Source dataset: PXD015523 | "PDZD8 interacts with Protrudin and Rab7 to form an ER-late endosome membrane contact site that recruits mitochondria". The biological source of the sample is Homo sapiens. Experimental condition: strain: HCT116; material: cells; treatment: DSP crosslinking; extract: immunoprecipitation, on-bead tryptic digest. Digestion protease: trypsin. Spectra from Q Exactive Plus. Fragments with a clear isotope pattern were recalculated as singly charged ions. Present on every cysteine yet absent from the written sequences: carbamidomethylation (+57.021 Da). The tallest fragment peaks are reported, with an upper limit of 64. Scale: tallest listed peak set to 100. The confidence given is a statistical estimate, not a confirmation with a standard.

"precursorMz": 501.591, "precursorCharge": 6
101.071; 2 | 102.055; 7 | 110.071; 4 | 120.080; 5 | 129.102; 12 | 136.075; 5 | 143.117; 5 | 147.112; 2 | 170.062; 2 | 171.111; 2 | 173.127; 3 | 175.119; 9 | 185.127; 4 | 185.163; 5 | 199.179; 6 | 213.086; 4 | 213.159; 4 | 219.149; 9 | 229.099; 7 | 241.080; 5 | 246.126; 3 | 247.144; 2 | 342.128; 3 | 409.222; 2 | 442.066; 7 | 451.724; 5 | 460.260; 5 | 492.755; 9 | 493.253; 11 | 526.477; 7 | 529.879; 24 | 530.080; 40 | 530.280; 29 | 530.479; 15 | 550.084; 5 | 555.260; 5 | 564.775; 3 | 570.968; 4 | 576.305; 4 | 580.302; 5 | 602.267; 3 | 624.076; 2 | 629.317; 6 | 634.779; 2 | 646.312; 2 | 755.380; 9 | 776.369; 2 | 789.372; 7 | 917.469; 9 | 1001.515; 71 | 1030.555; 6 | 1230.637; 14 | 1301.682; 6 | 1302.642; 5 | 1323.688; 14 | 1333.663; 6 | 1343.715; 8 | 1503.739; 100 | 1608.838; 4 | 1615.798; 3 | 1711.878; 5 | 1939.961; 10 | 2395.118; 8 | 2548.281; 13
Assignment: EETPGQRPAVTETHQLAELNEKKNER
Chance of being right: 90%
Modified residues: none; Elemental formula: C125H206N40O46; Monoisotopic mass: 3003.5010 Da; Bonds covered: 9 of 25; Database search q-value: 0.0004; Source protein: Serine/arginine repetitive matrix protein 2 (SRRM2, Q9UQ35); Protein positions: 109-134; Organism: Homo sapiens; Observed mass: 3003.502 Da
Interpreted peaks: 1230.637 (y10); 2548.281 (y22); 1939.961 (y16); 175.119 (y1); 917.469 (y7); 1343.715 (y11); 102.055 (a1); 1030.555 (y8); 580.302 (y9 2+); 241.080 (b2-H2O); 1608.838 (y13); 110.071 (imm(H)); 342.128 (b3-H2O); 101.071 (imm(Q))